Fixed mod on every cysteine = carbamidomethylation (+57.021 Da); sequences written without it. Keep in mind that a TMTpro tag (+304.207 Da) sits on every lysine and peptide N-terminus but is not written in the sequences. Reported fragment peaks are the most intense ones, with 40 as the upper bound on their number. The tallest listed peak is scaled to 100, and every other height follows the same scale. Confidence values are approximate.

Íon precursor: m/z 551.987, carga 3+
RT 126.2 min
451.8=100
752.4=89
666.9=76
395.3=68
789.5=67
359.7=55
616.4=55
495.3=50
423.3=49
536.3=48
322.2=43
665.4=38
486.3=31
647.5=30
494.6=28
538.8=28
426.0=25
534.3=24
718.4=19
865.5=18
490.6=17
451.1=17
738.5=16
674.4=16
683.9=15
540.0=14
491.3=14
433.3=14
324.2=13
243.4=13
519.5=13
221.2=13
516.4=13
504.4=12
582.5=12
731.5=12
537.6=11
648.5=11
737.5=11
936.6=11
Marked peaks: 322.2 y2, 423.3 y3, 433.3 b1 or y7++, 451.8 b6++, 486.3 b7-H2O++, 495.3 b7++, 504.4 y9++, 534.3 b2, 536.3 y4, 616.4 b9++, 647.5 b3, 648.5 b3 13C, 665.4 y5, 666.9 b10++, 718.4 b4, 731.5 b11-H2O++, 752.4 y6, 789.5 b5, 865.5 y7, 936.6 y8
Best candidate: QTIAAISELTFR - 0.99
PTMs: only the fixed ones | Calculated monoisotopic mass: 1652.9422 Da | Bonds covered: 9 of 11 | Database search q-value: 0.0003 | From protein: Centromere protein S (CENPS, Q8N2Z9) | Species: Homo sapiens | Observed mass: 1652.939 Da | Residues the ladder does not order: Q1-T2, F11-R12

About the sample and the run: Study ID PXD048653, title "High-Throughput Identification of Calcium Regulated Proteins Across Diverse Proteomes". The sample under study is from Homo sapiens. Sample conditions: strain: HEK293T; material: cell lysate, soluble fraction after heating; treatment: thermal gradient 42-62 °C (PISA); fraction: 2. enzyme=trypsin. The peptide ions were fragmented by CID; the mass spectrometer was Orbitrap Eclipse. Expect fragment mass errors of up to 0.5 m/z.